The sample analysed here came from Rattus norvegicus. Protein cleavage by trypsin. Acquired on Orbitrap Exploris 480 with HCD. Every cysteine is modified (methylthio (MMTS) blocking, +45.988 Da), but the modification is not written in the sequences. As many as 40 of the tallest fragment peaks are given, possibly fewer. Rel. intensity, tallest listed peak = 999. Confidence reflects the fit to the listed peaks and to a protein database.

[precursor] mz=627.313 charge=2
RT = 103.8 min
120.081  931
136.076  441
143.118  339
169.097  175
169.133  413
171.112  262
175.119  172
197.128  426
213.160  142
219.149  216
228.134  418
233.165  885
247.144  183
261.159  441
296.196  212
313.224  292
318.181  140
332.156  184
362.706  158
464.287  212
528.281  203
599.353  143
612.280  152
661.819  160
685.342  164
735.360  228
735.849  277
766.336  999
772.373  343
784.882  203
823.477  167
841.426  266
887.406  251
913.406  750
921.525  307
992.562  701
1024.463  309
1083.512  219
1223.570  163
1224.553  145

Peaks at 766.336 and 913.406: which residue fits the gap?
Observed difference: 147.070. Matching residue: phenylalanine (F). Residue mass: 147.068.

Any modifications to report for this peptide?
The answer is no.

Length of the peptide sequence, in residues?
Number of residues: 11.

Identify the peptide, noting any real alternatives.
VAGIFPCPTFR
Reliability: almost certain

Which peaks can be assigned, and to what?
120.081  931 Imm-F
136.076  441 ?
143.118  339 a2
169.097  175 ?
169.133  413 ?
171.112  262 b2
175.119  172 y1
197.128  426 ?
213.160  142 ?
219.149  216 ?
228.134  418 b3
233.165  885 ?
247.144  183 ?
261.159  441 ?
296.196  212 ?
313.224  292 ?
318.181  140 int GIF
332.156  184 ?
362.706  158 ?
464.287  212 ?
528.281  203 ?
599.353  143 ?
612.280  152 ?
661.819  160 ?
685.342  164 ?
735.360  228 ?
735.849  277 ?
766.336  999 y6
772.373  343 ?
784.882  203 ?
823.477  167 ?
841.426  266 ?
887.406  251 ?
913.406  750 y7
921.525  307 ?
992.562  701 ?
1024.463  309 ?
1083.512  219 y9
1223.570  163 ?
1224.553  145 ?